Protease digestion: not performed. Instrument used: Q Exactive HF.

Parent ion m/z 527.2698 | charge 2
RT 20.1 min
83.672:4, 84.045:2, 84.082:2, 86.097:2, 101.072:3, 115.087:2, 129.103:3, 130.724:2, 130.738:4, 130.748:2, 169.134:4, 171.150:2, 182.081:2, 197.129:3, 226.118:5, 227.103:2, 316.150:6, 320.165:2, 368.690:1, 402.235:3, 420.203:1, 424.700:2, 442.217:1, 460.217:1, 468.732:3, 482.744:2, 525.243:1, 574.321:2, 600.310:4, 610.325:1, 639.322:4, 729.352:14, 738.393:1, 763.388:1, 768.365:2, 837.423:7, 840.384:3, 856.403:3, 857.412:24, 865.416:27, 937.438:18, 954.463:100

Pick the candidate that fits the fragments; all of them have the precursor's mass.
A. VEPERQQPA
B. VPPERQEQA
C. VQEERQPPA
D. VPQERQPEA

Answer: D (VPQERQPEA). Matched b and y ions: 2 for A, 4 for B, 2 for C and 9 for D.

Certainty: 99%
Annotation: 316.150 y3+; 600.310 y5+; 729.352 y6+; 857.412 y7+; 954.463 y8+; 197.129 b2+; 610.325 b5+; 738.393 b6+; 482.744 b8++; 840.384 y7-NH3+; 420.203 y7-H2O++; 937.438 y8-NH3+; 468.732 y8-H2O++; 169.134 a2+; 226.118 int PQ; 227.103 int PE; 639.322 int PQERQ; 84.045 imm E-H2O; 101.072 imm Q